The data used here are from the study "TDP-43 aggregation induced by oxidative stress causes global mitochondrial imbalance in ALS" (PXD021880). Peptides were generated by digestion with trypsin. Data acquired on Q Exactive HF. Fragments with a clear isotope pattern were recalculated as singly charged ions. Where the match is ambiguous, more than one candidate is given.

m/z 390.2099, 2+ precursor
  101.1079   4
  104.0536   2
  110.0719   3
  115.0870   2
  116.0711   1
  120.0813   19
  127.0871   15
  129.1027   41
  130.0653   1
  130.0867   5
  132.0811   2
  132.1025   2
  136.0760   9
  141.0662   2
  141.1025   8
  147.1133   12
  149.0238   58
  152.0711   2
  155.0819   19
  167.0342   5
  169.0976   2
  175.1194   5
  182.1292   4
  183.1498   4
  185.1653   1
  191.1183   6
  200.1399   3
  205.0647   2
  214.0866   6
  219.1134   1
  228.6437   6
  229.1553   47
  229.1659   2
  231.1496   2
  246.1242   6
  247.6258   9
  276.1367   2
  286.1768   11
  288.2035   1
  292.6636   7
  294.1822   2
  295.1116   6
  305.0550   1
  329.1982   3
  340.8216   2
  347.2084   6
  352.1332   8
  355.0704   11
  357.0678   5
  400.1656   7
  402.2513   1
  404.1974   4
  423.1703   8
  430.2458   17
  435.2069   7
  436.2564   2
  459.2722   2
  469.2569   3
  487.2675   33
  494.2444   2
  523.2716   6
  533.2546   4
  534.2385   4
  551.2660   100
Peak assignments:
101.1079	a1
104.0536	imm. M
120.0813	imm. F
132.1025	y1
182.1292	b2-H2O
200.1399	b2
229.1553	y2
247.6258	b4 2+
276.1367	b5 2+
286.1768	y3
329.1982	b3-H2O
347.2084	b3
352.1332	int FM(ox)G
423.1703	int AFM(ox)G
430.2458	b4-CH4SO
487.2675	b5-CH4SO
494.2444	b4
523.2716	a5
533.2546	b5-H2O
534.2385	b5-NH3
551.2660	b5
Rank 1: KAFM(ox)GPL
Confidence: 0.98
Modified residues: oxidation on M4; Elemental formula: C36H58N8O9S; Monoisotopic mass: 778.4047 Da; Error: +0.6 ppm; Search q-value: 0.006; Termini: one end was not made by the enzyme; Order taken from the database: K1-A2